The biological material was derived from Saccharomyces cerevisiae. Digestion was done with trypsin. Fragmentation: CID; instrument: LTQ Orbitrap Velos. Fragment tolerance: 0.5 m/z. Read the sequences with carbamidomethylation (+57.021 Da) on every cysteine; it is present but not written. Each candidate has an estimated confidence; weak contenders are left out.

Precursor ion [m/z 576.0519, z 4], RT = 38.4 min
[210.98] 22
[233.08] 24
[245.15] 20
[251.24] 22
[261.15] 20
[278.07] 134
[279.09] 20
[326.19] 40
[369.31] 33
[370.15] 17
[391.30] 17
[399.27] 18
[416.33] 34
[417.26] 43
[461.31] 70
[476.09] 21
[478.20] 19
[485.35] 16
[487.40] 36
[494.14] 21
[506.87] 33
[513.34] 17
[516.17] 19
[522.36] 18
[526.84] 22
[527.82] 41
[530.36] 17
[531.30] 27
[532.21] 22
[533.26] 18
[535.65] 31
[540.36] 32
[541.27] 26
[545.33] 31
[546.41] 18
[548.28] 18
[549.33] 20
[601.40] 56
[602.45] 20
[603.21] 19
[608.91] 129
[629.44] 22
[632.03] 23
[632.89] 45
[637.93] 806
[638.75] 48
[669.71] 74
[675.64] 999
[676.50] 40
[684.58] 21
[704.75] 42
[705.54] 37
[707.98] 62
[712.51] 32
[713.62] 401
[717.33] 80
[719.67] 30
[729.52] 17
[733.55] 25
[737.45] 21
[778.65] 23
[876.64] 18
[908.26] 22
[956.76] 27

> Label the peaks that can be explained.
416.33  y3+
487.40  y4+
601.40  y5+
733.55  y12++
608.91  y15+++
637.93  y16+++
675.64  y17+++
278.07  b2+
261.15  b2-NH3+
713.62  b12++ or y18+++
602.45  y5+ iso1

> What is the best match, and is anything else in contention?
#1 YNISDSRPHVQQFQNAIRK (0.99)

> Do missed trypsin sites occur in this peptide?
1 in total, after R18.

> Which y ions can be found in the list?
y3, y4, y5, y12, y15, y16 and y17.

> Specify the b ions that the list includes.
b2.

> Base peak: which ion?
The annotation at m/z 675.64 is y17+++, which stands for the last 17 residues (ISDSRPHVQQFQNAIRK), charge 3+.